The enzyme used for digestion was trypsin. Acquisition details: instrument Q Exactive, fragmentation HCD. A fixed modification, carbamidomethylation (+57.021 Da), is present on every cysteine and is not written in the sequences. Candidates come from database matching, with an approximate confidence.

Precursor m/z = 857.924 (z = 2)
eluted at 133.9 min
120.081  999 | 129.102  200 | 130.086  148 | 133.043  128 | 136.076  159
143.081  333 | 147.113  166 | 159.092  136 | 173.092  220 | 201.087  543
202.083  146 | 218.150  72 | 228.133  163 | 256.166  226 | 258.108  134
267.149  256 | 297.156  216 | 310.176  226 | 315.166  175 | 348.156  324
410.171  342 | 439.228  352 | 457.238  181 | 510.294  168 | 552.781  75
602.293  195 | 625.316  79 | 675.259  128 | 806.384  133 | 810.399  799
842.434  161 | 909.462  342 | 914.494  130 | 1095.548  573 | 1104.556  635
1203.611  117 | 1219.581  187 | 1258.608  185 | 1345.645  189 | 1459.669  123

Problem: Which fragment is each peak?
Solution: y1 (147.113), y2 (310.176), y4 (510.294), y5 (625.316), y7 (810.399), y8 (909.462), y9 (1095.548), y10 (1258.608), y11 (1345.645), y12 (1459.669), b1 (143.081), b2 (256.166), b4 (457.238), b6 (806.384), y1-H2O (129.102), y1-NH3 (130.086), b4-H2O (439.228), b5-H2O (602.293), internal-NS (202.083), internal-LN (228.133), internal-LNS-H2O (297.156), internal-LNS (315.166), Y immonium (136.076), W immonium (159.092)

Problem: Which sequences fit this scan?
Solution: [+43.0058]-VLNSYWVGQDSIYK 85%

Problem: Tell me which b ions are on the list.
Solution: b1, b2, b4 and b6.

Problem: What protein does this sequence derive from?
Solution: Ribosomal protein L15 (NEMVEDRAFT_v1g194235, A7SWD4), residues 115 to 128.

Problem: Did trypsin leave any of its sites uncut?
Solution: No site was missed.

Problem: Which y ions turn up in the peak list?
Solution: y1, y2, y4, y5, y7, y8, y9, y10, y11 and y12.